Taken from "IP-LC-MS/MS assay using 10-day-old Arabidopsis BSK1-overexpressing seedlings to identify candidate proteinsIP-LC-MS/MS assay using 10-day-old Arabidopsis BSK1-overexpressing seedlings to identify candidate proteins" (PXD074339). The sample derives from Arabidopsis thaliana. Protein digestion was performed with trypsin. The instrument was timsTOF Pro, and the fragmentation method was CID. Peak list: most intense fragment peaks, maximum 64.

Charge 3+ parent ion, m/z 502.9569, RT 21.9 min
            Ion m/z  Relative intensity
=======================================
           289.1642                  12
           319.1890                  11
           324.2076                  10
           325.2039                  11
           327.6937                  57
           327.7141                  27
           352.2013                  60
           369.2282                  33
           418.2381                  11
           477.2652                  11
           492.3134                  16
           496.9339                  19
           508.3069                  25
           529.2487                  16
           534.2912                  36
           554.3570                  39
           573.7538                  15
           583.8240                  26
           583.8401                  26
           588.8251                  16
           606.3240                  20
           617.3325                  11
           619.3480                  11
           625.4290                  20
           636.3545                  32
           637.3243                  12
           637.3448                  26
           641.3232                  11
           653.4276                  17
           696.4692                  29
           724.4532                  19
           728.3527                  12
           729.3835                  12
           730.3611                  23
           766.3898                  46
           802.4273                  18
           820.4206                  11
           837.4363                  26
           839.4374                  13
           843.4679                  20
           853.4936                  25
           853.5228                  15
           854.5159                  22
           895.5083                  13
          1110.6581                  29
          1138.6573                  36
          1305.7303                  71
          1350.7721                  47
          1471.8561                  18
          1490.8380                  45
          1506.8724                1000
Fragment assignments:
  369.2282 y3 +PPR
  327.6937 y5^2 +ER
  477.2652 y8^2 +VAE
  534.2912 y9^2 +N
  583.8240 y10^2 +V
  554.3570 b5
  653.4276 b6 +V
  724.4532 b7 +A
  853.4936 b8 +E
  1138.6573 b10 +ER
  352.2013 y3-NH3
  508.3069 y4-NH3
  636.3545 y5-H2O
  637.3448 y5-NH3
  766.3898 y6-NH3
  837.4363 y7-NH3
  1305.7303 y11-NH3
  324.2076 b3-NH3
  1506.8724 precursor
Top hit: AIRVNVAEERPPR
Match confidence: confident
Chemical formula: C64H111N23O19 | Error: +4.1 ppm | Observed mass: 1505.849 Da | Order not shown by the fragments: A1-R3, E9-R10, P11-R13